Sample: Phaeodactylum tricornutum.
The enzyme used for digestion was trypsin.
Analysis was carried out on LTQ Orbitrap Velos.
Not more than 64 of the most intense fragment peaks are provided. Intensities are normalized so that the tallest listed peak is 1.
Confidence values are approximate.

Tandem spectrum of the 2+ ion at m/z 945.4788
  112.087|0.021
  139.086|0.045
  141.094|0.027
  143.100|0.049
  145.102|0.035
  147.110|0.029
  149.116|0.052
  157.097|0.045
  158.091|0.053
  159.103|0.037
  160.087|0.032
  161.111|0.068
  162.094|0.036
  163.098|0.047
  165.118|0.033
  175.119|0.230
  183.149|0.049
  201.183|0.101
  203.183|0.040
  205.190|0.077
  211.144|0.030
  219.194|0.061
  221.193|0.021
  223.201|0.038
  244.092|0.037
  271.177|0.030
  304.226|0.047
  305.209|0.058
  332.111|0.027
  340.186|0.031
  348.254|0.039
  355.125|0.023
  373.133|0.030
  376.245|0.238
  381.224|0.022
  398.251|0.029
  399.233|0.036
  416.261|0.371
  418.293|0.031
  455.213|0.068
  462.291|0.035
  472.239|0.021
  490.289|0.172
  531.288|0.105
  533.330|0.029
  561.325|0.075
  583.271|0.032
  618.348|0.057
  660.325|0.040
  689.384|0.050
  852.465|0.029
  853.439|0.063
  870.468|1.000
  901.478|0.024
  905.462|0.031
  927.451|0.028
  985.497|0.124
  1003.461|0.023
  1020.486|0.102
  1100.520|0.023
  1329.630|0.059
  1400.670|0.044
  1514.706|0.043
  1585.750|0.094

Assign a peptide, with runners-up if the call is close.
(itraq8)-ANAGATDDPIEDQLR (near certain, 99%)

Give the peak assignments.
| m/z | ion |
|---|---|
| 175.12 | y1 |
| 416.26 | y3 |
| 531.29 | y4 |
| 660.33 | y5 |
| 870.47 | y7 |
| 985.50 | y8 |
| 1100.52 | y9 |
| 1329.63 | y12 |
| 1400.67 | y13 |
| 1514.71 | y14 |
| 376.25 | b1 |
| 490.29 | b2 |
| 561.33 | b3 |
| 618.35 | b4 |
| 689.38 | b5 |
| 905.46 | b7 |
| 1020.49 | b8 |
| 158.09 | y1-NH3 |
| 271.18 | y2-NH3 |
| 398.25 | y3-H2O |
| 399.23 | y3-NH3 |
| 852.47 | y7-H2O |
| 853.44 | y7-NH3 |
| 1003.46 | b8-NH3 |
| 1585.75 | b13-NH3 |
| 348.25 | a1 |
| 462.29 | a2 |
| 533.33 | a3 |
| 183.15 | internal-PI-CO |
| 211.14 | internal-PI |
| 244.09 | internal-DQ |
| 332.11 | internal-TDD |
| 340.19 | internal-PIE |
| 355.13 | internal-EDQ-H2O |
| 373.13 | internal-EDQ |
| 455.21 | internal-DPIE |
| 583.27 | internal-PIEDQ |
| 112.09 | imm R-NH3 |

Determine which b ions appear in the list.
b1, b2, b3, b4, b5, b7 and b8.